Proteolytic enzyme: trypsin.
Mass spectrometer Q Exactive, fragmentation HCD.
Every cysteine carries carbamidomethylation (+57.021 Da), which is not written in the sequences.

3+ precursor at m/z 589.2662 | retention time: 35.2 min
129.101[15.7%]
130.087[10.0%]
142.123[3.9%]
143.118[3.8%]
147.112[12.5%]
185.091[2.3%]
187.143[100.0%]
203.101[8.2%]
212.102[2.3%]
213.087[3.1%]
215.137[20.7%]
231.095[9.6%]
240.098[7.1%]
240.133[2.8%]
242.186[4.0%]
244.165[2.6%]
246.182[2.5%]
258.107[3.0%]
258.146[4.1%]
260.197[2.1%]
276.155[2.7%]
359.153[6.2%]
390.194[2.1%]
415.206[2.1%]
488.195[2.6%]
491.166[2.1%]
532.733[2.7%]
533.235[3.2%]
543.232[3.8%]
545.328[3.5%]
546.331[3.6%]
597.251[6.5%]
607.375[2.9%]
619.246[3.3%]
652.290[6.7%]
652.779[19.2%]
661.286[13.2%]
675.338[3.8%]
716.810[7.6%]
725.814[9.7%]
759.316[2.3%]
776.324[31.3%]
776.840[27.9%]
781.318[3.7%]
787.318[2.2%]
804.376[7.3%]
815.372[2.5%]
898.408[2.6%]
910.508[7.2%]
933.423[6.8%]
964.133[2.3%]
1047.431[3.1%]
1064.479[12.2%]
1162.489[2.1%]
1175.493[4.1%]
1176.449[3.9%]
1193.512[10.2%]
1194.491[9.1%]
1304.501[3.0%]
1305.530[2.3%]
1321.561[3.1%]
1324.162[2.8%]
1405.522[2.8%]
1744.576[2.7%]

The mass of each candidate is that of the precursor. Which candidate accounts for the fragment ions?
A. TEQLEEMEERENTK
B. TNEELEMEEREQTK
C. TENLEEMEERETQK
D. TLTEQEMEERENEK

Chosen: D (TLTEQEMEERENEK).

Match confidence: 99%
Fragment annotation:
ion	m/z
a2	187.14
y12^2	776.32
b2	215.14
y10-17^2	652.78
y1-18	129.10
y10^2	661.29
y1	147.11
y8	1064.48
y9	1193.51
y1-17	130.09
y11^2	725.81
int TE	231.10
int TE-28	203.10
y11-18^2	716.81
y6	804.38
int EQ-18	240.10
y7	933.42
y10-18^2	652.29
y9^2	597.25
int TEQ	359.15
y9-18	1175.49
y2-18	258.15
y5	675.34
y8^2 13C	533.24
y10	1321.56
y8-17	1047.43
int TE-18	213.09
int EQ	258.11
y8^2	532.73
y2	276.16
int TEQE	488.20
b7-18	815.37
y3	390.19